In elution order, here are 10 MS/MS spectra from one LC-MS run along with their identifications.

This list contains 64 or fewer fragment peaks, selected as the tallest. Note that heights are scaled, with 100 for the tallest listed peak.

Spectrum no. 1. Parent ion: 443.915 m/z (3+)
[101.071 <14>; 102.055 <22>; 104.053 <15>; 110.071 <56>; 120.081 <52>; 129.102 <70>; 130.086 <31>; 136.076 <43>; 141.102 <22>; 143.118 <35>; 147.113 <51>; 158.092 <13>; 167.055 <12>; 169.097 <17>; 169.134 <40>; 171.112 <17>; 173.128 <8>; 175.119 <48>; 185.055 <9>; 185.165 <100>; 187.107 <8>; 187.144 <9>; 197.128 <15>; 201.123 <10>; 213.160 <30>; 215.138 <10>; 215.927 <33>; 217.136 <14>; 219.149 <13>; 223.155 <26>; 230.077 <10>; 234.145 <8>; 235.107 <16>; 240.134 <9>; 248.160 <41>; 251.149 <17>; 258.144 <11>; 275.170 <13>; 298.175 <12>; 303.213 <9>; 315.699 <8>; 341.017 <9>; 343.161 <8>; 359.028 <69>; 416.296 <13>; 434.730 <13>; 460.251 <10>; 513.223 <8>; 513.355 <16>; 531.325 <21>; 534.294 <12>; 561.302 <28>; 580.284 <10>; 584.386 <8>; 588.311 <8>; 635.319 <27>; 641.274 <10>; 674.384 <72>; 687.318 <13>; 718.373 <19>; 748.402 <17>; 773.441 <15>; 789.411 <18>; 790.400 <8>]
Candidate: LMQNSTAAPIKR
Match probability: 90%
Competing matches: none close
Peaks accounted for: 175.119 y1+, 303.213 y2+, 416.296 y3+, 584.386 y5+, 158.092 y1-NH3+, 534.294 y10-H2O++, 217.136 a2+, 101.071 Imm-Q, 104.053 Imm-M

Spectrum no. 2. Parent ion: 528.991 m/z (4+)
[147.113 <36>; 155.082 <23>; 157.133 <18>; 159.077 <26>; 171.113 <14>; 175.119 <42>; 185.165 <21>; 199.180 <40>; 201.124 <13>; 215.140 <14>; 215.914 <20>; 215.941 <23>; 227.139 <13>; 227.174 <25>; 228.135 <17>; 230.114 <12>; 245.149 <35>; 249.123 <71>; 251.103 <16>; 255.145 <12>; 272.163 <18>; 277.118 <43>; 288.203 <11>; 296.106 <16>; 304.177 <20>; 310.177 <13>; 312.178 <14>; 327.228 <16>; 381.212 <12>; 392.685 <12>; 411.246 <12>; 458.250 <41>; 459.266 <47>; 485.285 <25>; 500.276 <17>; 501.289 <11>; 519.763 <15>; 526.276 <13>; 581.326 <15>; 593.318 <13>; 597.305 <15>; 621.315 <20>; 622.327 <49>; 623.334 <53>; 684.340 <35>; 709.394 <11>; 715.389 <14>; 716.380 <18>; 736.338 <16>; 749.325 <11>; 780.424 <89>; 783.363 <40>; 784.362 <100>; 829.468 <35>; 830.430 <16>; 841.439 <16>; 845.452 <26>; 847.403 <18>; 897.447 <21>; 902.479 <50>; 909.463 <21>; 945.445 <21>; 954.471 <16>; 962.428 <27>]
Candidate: RFPGYDGETQDYSADVHR
Match probability: 99%
Competing matches: none close
Peaks accounted for: 175.119 y1+, 312.178 y2+, 411.246 y3+, 526.276 y4+, 597.305 y5+, 684.340 y6+, 847.403 y7+, 962.428 y8+, 304.177 b2+, 458.250 b4+, 621.315 b5+, 736.338 b6+, 593.318 a5+

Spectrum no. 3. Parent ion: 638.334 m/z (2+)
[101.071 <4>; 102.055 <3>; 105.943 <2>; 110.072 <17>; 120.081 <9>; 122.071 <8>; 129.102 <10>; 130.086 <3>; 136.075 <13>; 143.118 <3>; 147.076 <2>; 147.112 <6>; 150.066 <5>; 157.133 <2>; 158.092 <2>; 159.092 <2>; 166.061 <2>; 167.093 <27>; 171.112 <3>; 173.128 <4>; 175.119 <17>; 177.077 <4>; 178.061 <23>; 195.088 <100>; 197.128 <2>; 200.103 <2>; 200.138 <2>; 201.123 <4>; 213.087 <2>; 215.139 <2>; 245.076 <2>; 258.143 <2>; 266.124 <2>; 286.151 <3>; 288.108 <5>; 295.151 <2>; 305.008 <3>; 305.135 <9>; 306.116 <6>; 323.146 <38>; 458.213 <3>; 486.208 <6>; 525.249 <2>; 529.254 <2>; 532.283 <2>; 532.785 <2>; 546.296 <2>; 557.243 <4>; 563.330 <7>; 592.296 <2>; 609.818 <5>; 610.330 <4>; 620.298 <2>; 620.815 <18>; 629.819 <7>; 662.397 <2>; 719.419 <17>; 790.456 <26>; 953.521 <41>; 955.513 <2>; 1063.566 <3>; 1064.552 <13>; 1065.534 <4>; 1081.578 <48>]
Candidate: GHQYAGVFLQR
Match probability: 99%
Competing matches: none close
Peaks accounted for: 175.119 y1+, 563.330 y4+, 662.397 y5+, 719.419 y6+, 790.456 y7+, 953.521 y8+, 1081.578 y9+, 609.818 y10++, 195.088 b2+, 323.146 b3+, 486.208 b4+, 557.243 b5+, 158.092 y1-NH3+, 286.151 y2-NH3+, 1064.552 y9-NH3+, 177.077 b2-H2O+, 305.135 b3-H2O+, 306.116 b3-NH3+, 167.093 a2+, 295.151 a3+, 458.213 a4+, 529.254 a5+, 629.819 p-NH3++, 266.124 internal HQ, 101.071 Imm-Q, 110.072 Imm-H, 120.081 Imm-F, 136.075 Imm-Y

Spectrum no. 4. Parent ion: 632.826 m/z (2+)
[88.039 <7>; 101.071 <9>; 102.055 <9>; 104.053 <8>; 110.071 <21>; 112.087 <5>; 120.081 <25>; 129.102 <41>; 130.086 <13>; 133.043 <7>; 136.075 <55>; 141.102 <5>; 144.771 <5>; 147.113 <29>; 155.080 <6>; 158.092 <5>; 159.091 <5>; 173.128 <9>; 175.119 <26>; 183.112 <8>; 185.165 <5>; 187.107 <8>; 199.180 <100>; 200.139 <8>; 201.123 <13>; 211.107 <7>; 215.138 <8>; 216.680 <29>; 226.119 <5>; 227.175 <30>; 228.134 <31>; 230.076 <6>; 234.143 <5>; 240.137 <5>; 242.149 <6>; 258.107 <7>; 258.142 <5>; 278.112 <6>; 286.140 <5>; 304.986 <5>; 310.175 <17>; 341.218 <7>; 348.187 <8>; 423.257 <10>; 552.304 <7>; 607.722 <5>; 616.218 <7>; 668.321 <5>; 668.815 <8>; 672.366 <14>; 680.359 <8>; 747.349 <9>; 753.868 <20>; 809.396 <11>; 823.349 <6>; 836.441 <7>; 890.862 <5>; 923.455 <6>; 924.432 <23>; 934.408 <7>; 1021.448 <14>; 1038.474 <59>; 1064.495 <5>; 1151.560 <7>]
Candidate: LLNDEQELYK
Match probability: 99%
Competing matches: none close
Peaks accounted for: 147.113 y1+, 310.175 y2+, 423.257 y3+, 552.304 y4+, 680.359 y5+, 809.396 y6+, 924.432 y7+, 1038.474 y8+, 1151.560 y9+, 227.175 b2+, 341.218 b3+, 129.102 y1-H2O+, 130.086 y1-NH3+, 1021.448 y8-NH3+, 199.180 a2+, 200.139 internal LN-CO, 228.134 internal LN, 230.076 internal ND, 258.107 internal EQ, 88.039 Imm-D, 101.071 Imm-Q, 102.055 Imm-E, 136.075 Imm-Y

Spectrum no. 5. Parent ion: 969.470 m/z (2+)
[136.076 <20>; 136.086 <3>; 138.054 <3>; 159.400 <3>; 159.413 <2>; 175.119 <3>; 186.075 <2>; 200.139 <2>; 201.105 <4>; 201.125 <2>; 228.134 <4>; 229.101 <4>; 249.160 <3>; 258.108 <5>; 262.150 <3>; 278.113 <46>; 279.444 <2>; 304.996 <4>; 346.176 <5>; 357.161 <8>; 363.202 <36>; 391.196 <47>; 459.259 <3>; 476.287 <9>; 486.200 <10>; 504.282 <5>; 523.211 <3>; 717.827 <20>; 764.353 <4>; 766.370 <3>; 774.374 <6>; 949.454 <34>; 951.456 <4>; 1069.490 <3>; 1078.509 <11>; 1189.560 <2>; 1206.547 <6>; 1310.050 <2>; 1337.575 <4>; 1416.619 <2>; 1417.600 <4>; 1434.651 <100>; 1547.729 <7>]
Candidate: GGYIIPMQEPSTTTAESR
Match probability: 99%
Competing matches: none close
Peaks accounted for: 175.119 y1+, 262.150 y2+, 949.454 y9+, 1078.509 y10+, 1206.547 y11+, 1337.575 y12+, 1434.651 y13+, 717.827 y13++, 774.374 y14++, 278.113 b3+, 391.196 b4+, 504.282 b5+, 1547.729 b15+, 1416.619 y13-H2O+, 1417.600 y13-NH3+, 1069.490 b10-NH3+, 363.202 a4+, 476.287 a5+, 201.105 internal PM-CO, 229.101 internal PM, 258.108 internal QE, 486.200 internal PMQE, 136.076 Imm-Y

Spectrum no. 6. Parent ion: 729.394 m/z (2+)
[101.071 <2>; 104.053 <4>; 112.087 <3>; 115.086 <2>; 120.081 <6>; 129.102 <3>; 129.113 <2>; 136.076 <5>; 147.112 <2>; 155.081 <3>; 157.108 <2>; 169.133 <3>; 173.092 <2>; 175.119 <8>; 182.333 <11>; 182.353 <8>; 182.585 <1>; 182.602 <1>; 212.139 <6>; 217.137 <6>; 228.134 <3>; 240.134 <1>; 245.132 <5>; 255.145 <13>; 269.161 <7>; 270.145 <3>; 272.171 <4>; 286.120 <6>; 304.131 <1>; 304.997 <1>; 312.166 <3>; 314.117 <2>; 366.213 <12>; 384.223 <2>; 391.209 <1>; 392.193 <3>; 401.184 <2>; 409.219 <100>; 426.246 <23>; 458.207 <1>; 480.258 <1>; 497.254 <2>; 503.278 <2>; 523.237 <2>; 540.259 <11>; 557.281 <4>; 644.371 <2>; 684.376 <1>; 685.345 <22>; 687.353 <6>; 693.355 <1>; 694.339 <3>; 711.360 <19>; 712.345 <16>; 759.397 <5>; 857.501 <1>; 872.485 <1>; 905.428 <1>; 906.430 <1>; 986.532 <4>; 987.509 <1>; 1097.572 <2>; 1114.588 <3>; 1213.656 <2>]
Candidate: IMVQNIDEVLQR
Match probability: 90%
Competing matches: none close
Peaks accounted for: 175.119 y1+, 644.371 y5+, 759.397 y6+, 872.485 y7+, 986.532 y8+, 1114.588 y9+, 1213.656 y10+, 245.132 b2+, 157.108 y1-H2O+, 1097.572 y9-NH3+, 217.137 a2+, 101.071 Imm-Q, 104.053 Imm-M, 112.087 Imm-R-NH3, 129.113 Imm-R

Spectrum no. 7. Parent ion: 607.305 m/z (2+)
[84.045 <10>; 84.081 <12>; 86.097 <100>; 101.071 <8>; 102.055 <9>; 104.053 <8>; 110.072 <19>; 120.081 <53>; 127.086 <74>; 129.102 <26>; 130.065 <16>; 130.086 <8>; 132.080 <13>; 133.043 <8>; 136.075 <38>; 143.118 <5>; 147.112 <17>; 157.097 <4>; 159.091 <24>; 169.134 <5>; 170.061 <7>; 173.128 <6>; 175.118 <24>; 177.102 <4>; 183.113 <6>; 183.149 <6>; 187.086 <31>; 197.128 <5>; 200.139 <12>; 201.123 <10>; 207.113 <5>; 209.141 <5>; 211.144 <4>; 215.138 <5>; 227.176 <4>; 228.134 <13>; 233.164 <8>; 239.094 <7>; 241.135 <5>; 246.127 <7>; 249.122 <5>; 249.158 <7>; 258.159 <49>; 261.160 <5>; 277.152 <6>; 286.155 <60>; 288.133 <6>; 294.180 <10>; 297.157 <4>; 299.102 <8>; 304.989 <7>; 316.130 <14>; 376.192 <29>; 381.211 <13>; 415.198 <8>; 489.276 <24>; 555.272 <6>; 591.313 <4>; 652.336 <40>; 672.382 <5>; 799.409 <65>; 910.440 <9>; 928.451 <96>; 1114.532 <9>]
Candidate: VWEFYIGGSR
Match probability: 99%
Competing matches: none close
Peaks accounted for: 175.118 y1+, 376.192 y4+, 489.276 y5+, 652.336 y6+, 799.409 y7+, 928.451 y8+, 1114.532 y9+, 286.155 b2+, 415.198 b3+, 910.440 y8-H2O+, 258.159 a2+, 228.134 internal IGG, 249.158 internal YI-CO, 277.152 internal YI, 288.133 internal WE-CO, 316.130 internal WE, 84.045 Imm-E-H2O, 86.097 Imm-L/I, 102.055 Imm-E, 120.081 Imm-F, 136.075 Imm-Y, 159.091 Imm-W

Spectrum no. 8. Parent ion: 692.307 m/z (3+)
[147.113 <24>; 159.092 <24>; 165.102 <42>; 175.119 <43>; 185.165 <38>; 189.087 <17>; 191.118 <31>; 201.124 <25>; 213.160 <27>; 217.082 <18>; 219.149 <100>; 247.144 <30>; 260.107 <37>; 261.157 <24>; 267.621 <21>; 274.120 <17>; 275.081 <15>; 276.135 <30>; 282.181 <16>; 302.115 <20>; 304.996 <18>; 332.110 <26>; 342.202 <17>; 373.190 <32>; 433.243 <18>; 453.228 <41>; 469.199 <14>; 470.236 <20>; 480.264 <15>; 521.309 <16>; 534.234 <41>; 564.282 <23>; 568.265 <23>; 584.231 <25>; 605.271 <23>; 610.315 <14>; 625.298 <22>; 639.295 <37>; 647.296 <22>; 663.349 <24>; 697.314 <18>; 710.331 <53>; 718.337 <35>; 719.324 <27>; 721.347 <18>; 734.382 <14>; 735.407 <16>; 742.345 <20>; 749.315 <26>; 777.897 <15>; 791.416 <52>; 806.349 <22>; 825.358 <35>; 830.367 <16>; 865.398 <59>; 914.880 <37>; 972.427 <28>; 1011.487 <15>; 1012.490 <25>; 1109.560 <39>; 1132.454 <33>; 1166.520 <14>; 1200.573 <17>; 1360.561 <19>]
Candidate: FVTTEHDIC(cam)FDAADFMR
Match probability: 99%
Competing matches: none close
Peaks accounted for: 175.119 y1+, 453.228 y3+, 639.295 y5+, 710.331 y6+, 825.358 y7+, 972.427 y8+, 1132.454 y9+, 1360.561 y11+, 749.315 y12++, 914.880 y15++, 247.144 b2+, 830.367 b7+, 219.149 a2+

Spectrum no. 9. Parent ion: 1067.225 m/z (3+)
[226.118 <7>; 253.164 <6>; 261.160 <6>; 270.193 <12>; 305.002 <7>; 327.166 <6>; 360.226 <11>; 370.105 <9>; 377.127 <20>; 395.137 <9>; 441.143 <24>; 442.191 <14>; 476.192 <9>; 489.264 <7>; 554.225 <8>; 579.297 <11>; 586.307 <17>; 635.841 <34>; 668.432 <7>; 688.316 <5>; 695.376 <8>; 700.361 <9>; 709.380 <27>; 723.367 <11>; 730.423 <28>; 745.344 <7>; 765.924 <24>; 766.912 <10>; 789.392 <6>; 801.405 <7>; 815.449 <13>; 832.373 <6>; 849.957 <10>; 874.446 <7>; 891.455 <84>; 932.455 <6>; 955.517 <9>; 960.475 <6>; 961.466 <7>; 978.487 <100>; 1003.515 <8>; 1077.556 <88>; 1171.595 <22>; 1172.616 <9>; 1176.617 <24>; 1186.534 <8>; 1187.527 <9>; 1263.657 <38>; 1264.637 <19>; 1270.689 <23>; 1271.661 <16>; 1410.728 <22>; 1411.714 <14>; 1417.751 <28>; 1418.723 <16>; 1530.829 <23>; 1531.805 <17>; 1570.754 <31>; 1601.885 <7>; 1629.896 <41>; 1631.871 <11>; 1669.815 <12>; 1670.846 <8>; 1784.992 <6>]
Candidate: LRPLSYPQTDVFLVC(cam)FSVVSPASFENVK
Match probability: 99%
Competing matches: none close
Peaks accounted for: 360.226 y3+, 489.264 y4+, 723.367 y6+, 891.455 y8+, 978.487 y9+, 1077.556 y10+, 1176.617 y11+, 1263.657 y12+, 1410.728 y13+, 1570.754 y14+, 1669.815 y15+, 270.193 b2+, 730.423 b6+, 955.517 b8+, 1171.595 b10+, 586.307 b10++, 1270.689 b11+, 635.841 b11++, 1417.751 b12+, 709.380 b12++, 1530.829 b13+, 765.924 b13++, 1629.896 b14+, 815.449 b14++, 960.475 y9-H2O+, 961.466 y9-NH3+, 253.164 b2-NH3+, 700.361 b12-H2O++, 1003.515 b17-H2O++, 1411.714 b25-H2O++, 226.118 internal PQ, 261.160 internal FL, 327.166 internal PQT, 377.127 internal C(cam)FS-H2O, 395.137 internal C(cam)FS, 442.191 internal PQTD

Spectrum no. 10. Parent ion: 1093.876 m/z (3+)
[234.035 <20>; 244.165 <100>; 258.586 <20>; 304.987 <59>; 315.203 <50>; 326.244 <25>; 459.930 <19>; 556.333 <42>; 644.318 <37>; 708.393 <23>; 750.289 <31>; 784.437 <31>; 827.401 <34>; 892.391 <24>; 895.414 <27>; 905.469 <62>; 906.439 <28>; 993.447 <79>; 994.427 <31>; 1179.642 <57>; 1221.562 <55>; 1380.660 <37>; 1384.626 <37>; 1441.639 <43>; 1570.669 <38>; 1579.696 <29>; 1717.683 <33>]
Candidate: VLITEIDPINALQAAM(ox)EGYEVTTM(ox)EEAAPK
Match probability: 90%
Competing matches: none close
Peaks accounted for: 244.165 y2+, 315.203 y3+, 644.318 y6+, 892.391 y8+, 993.447 y9+, 1221.562 y11+, 1384.626 y12+, 1441.639 y13+, 1570.669 y14+, 1717.683 y15+, 994.427 y18++, 326.244 b3+, 556.333 b5+, 784.437 b7+, 1179.642 b11+

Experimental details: Peptides were produced with trypsin as the protease. Recorded with HCD fragmentation (instrument: Q Exactive HF-X).